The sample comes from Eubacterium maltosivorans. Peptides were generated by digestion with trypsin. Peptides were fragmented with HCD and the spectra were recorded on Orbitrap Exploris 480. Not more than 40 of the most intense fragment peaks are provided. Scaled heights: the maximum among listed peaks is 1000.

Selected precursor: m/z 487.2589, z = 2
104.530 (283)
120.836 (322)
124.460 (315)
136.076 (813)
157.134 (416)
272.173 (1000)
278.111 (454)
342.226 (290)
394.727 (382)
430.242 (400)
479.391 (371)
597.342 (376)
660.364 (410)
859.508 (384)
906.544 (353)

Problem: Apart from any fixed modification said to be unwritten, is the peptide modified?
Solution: None to report.

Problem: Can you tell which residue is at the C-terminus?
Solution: It is arginine (R).

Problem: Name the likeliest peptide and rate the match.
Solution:
  GGYVPIDPR	98%

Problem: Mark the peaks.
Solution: Y immonium = 136.076, y(2) = 272.173, b(3) = 278.111, y(7)++ = 430.242, y(5) = 597.342

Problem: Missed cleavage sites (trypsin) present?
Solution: No, none.